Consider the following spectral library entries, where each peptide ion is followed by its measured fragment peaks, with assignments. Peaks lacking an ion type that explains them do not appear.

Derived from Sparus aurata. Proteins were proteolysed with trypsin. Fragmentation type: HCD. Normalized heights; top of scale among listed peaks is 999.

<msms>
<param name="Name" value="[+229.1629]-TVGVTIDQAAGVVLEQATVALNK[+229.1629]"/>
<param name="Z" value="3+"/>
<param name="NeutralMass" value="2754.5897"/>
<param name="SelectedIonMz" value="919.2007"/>
<peak_mz>687.421 230.169 586.375 915.530 603.405 674.431 800.506 490.317 669.414 487.303 376.275 430.284 330.167 244.092 101.071</peak_mz>
<rel_int>999 781 681 559 416 397 380 353 335 250 249 197 188 178 147</rel_int>
<label>"b5" "tag ion" "b4" "b7" "y3" "y4" "b6" "y2" "b5-18" "b3" "y1" "b2" "internal TID" "internal DQ" "immonium Q"</label>
</msms>
Confidence: firm, 99%

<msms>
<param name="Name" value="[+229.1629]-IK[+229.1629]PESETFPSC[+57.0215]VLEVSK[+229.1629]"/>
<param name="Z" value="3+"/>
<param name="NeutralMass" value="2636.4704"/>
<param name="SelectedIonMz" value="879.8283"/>
<peak_mz>230.169 463.306 571.841 562.374 700.509 622.366 691.418 376.275 327.111 804.499 120.080 345.121 350.759 613.363 343.253 315.259 695.899 692.412 232.110 507.321 444.187 133.042 185.091 672.516 673.402 1142.680 260.105 248.070 347.132 243.132 903.574 1215.718 1114.689 1243.719</peak_mz>
<rel_int>999 559 431 338 314 293 288 239 221 210 199 198 147 136 127 123 115 105 102 100 91 90 87 84 83 79 62 60 49 49 49 45 43 40</rel_int>
<label>"tag ion" "y2" "b6(2+)" "y3" "b2" "b7(2+)" "y4" "y1" "internal PSC[+57.0215]-18" "y5" "immonium F" "internal PSC[+57.0215]" "b2(2+)" "b7-18(2+)" "b1" "a1" "b8(2+)" "y4 iso1" "internal C[+57.0215]V-28" "b5(2+)" "internal PSC[+57.0215]V" "immonium C(cam)" "internal PS" "a2" "y4-18" "b6" "internal C[+57.0215]V" "internal SC[+57.0215]" "internal SC[+57.0215]V" "internal LE" "y6" "a7" "a6" "b7"</label>
</msms>
Confidence: firm, 99%